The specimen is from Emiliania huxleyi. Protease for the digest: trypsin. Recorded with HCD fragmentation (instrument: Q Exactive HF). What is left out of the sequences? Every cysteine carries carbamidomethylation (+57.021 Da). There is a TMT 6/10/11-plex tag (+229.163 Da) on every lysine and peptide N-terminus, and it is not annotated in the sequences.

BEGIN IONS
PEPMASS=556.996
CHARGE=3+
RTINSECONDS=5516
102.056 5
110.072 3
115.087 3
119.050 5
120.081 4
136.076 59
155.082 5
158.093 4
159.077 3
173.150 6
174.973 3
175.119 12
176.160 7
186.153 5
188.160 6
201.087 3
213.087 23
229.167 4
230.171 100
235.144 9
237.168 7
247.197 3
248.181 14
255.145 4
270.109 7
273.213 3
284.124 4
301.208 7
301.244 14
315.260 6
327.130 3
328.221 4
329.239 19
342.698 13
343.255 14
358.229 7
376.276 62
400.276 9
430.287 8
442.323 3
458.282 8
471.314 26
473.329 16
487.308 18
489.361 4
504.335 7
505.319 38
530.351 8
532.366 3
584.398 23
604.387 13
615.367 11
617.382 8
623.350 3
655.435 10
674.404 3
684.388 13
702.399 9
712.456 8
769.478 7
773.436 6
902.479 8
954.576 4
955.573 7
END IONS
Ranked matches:
  AVALAGGPDASGPK - almost certain, 99%
Modified residues: only the fixed ones
Calculated mass: 1667.9612 Da
Cleavages seen: 11 of 13
Protein's organism: Emiliania huxleyi
Residues whose order the peaks leave open: P8-A10
Labelled peaks: 230.171 [whole tag] | 376.276 [y1] | 471.314 [b3] | 584.398 [b4] | 473.329 [y2] | 655.435 [b5] | 400.276 [b2] | 712.456 [b6] | 530.351 [y3] | 617.382 [y4] | 301.208 [b1] | 237.168 [y2²⁺] | 769.478 [b7] | 270.109 [int. GPD] | 284.124 [int. PDA] | 327.130 [int. GGPD] | 273.213 [a1]